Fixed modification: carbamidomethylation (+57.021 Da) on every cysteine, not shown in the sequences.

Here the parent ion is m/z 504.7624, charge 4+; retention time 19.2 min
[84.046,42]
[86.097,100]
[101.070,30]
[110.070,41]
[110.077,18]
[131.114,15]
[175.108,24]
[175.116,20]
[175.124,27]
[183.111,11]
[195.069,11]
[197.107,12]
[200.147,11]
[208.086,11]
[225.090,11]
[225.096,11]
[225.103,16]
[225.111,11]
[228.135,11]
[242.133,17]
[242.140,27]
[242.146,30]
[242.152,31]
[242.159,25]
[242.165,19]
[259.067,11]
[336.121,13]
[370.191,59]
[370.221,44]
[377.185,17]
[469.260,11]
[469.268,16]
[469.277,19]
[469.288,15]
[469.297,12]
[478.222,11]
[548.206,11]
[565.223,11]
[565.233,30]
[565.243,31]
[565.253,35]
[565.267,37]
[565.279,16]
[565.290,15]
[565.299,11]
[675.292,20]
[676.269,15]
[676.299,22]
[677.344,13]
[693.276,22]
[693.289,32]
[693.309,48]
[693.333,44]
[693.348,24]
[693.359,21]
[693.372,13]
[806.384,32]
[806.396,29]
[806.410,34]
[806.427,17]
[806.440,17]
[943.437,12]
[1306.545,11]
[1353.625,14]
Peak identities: 84.05 = imm(E-H2O), 86.10 = imm(L/I), 101.07 = imm(Q), 110.07 = imm(H), 175.12 = y(1), 242.15 = b(2), 370.22 = b(3), 377.19 = y(3), 469.28 = b(4), 478.22 = y(4), 548.21 = y(5)-NH3, 565.25 = y(5), 675.29 = y(6)-H2O, 676.30 = y(6)-NH3, 693.31 = y(6), 693.37 = b(6)-NH3, 806.40 = y(7), 943.44 = y(8), 1306.55 = y(11)
Peptide matches: {"LQQVLQM[+15.9949]ESHIQSTSDR": 0.99}
Modifications: oxidation on M7 | Formula: C82H138N26O31S | Monoisotopic mass: 2014.9742 Da | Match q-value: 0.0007 | Residues whose order the peaks leave open: L1-Q2, L5-Q6, M7-S9, S15-D16

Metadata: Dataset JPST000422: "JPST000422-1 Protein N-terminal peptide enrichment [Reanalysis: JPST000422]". Sample conditions: run type: fraction series; organism: Homo sapiens; strain: HEK293T; material: cells; extract: TrypN digest, SCX salt gradient fractionation; fraction: SCX fraction 28. Peptides were produced with trypsin as the protease. Measured on Orbitrap Fusion Lumos.